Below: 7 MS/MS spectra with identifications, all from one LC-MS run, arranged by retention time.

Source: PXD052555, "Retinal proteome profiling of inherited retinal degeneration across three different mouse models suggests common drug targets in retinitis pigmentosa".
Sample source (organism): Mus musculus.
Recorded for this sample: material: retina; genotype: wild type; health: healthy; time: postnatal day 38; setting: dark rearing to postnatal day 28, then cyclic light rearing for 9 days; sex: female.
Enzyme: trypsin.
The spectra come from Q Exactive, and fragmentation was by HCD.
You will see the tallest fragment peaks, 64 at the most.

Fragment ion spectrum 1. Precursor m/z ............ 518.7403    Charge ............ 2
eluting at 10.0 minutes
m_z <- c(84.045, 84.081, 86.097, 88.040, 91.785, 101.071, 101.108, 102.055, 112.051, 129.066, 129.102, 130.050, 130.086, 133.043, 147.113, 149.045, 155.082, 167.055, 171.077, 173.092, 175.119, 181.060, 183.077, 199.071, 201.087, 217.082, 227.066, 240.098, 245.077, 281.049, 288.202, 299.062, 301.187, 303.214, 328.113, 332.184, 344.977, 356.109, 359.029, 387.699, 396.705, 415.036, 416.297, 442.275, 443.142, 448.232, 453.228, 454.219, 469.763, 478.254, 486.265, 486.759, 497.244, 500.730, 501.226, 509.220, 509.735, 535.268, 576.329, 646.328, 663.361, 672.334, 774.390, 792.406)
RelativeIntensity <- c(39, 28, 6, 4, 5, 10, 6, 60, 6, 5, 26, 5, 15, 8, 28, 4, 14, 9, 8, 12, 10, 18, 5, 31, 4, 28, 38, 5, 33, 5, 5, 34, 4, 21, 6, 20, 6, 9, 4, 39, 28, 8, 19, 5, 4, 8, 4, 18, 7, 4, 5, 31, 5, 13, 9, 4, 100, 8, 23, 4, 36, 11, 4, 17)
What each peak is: 84.045 -> imm(E-H2O) | 84.081 -> imm(K-NH3) | 86.097 -> imm(L/I) | 88.040 -> imm(D) | 101.108 -> imm(K) | 102.055 -> a1 | 129.102 -> y1-H2O | 130.086 -> y1-NH3 | 133.043 -> imm(C(cam)) | 147.113 -> y1 | 217.082 -> a2 | 227.066 -> b2-H2O | 245.077 -> b2 | 303.214 -> y2 | 332.184 -> y5++ | 356.109 -> b3-H2O | 387.699 -> y6-H2O++ | 396.705 -> y6++ | 416.297 -> y3 | 443.142 -> b4-H2O | 454.219 -> y7++ | 509.735 -> p-H2O++ | 576.329 -> y4 | 646.328 -> y5-NH3 | 663.361 -> y5 | 774.390 -> y6-H2O | 792.406 -> y6
Peptide: EDESC(cam)LRK
Conf.: 0.99

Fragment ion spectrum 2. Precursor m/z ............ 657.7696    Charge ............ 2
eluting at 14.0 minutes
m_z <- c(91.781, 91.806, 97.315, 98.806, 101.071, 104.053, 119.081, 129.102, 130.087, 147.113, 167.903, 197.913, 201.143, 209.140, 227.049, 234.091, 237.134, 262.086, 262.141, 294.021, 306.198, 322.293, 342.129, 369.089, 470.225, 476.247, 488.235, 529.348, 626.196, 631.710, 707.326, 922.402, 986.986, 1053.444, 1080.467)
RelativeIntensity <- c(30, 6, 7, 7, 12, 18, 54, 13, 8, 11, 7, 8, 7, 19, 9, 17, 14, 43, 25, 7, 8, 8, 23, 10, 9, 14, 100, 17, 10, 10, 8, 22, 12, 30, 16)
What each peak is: 101.071 -> imm(Q) | 104.053 -> imm(M) | 129.102 -> y1-H2O | 130.087 -> y1-NH3 | 147.113 -> y1 | 234.091 -> a2 | 262.086 -> b2 | 476.247 -> y4 | 922.402 -> y8 | 1053.444 -> y9
Peptide: TC(cam)MSEETSNQK
Conf.: 0.90

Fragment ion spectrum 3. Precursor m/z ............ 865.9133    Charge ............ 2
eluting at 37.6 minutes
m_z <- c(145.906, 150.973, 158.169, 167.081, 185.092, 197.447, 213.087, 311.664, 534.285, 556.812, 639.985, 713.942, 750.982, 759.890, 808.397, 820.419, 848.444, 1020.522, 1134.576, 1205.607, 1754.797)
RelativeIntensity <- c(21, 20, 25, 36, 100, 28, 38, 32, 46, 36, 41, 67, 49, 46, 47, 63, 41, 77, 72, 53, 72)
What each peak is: 185.092 -> a2 | 213.087 -> b2 | 534.285 -> y5 | 808.397 -> y16++ | 820.419 -> y8 | 1020.522 -> y10 | 1134.576 -> y11 | 1205.607 -> y12
Peptide: DPPSEANSIQSANATTK
Conf.: 0.90

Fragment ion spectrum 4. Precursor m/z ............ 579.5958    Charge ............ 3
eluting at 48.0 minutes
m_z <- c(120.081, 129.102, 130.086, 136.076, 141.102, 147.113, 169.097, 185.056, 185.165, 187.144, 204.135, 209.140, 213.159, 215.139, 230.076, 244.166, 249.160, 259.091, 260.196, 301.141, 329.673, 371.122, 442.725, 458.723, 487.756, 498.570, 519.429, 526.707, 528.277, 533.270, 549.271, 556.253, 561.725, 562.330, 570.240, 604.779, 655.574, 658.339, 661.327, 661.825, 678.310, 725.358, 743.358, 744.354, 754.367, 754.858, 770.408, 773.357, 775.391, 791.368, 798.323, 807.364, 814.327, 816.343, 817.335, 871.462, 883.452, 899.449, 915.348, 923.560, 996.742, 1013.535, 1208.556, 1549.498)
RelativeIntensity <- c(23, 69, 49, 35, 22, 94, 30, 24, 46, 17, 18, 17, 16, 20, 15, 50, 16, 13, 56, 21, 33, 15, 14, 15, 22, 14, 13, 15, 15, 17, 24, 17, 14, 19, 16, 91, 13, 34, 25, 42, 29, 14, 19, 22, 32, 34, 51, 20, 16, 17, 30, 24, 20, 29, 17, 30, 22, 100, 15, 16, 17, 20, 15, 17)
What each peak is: 120.081 -> imm(F) | 129.102 -> y1-H2O | 130.086 -> y1-NH3 | 147.113 -> y1 | 230.076 -> b2 | 556.253 -> y9++ | 604.779 -> y10++ | 661.327 -> y11++ | 754.367 -> y13++ | 1208.556 -> y10
Peptide: DNGELPNDERFSTDK
Conf.: 0.90

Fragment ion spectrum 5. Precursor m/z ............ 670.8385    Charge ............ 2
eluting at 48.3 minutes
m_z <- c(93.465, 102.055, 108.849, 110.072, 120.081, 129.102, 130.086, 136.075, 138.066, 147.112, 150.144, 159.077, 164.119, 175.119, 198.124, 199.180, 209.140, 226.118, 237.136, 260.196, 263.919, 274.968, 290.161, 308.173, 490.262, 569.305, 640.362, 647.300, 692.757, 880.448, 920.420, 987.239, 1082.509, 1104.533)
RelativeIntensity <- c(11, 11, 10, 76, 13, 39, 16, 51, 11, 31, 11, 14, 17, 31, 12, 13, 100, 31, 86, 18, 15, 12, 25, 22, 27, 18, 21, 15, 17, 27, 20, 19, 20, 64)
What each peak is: 102.055 -> imm(E) | 110.072 -> imm(H) | 129.102 -> y1-H2O | 130.086 -> y1-NH3 | 147.112 -> y1 | 209.140 -> a2 | 237.136 -> b2 | 260.196 -> y2 | 290.161 -> b3-H2O | 308.173 -> b3 | 920.420 -> y8 | 1104.533 -> y10
Peptide: HVAITEEADDLK
Conf.: 0.90

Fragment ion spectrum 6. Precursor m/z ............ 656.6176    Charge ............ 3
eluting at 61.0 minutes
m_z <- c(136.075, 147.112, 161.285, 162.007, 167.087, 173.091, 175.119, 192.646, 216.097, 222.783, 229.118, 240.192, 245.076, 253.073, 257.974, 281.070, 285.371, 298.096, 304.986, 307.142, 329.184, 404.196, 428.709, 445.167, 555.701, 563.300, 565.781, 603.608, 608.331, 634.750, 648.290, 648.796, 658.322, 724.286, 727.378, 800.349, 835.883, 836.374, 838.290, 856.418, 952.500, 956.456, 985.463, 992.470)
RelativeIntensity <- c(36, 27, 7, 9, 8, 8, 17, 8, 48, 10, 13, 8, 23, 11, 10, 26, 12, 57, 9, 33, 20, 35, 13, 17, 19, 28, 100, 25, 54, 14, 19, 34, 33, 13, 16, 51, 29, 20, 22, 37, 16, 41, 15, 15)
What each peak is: 136.075 -> imm(Y) | 147.112 -> y1 | 298.096 -> b2 | 307.142 -> y2 | 404.196 -> y3 | 445.167 -> b3 | 565.781 -> y10++ | 835.883 -> y14++ | 838.290 -> b6
Peptide: C(cam)HFDYDPARDSLSPC(cam)K
Conf.: 0.90

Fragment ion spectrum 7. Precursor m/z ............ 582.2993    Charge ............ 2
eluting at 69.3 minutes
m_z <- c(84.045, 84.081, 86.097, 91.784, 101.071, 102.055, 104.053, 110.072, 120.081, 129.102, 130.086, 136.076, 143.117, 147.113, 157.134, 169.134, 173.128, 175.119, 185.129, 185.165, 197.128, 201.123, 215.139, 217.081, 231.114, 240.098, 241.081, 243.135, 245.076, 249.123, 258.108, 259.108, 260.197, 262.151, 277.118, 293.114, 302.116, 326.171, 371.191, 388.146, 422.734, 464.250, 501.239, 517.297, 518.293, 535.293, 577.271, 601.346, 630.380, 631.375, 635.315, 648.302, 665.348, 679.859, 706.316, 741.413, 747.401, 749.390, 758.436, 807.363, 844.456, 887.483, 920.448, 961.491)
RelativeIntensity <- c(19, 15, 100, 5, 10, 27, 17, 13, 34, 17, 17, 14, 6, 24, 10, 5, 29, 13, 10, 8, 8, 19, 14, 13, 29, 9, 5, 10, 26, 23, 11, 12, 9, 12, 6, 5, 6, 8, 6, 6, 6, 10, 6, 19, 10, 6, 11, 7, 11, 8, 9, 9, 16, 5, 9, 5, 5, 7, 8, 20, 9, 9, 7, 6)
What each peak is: 84.045 -> imm(E-H2O) | 84.081 -> imm(K-NH3) | 86.097 -> imm(L/I) | 101.071 -> imm(Q) | 102.055 -> a1 | 120.081 -> imm(F) | 129.102 -> y1-H2O | 130.086 -> y1-NH3 | 147.113 -> y1 | 249.123 -> a2 | 259.108 -> b2-H2O | 260.197 -> y2 | 277.118 -> b2 | 371.191 -> internal EQI | 388.146 -> b3-H2O | 517.297 -> y4 | 630.380 -> y5 | 741.413 -> y6-NH3 | 758.436 -> y6 | 887.483 -> y7
Peptide: EFEQIEQLK
Conf.: 0.99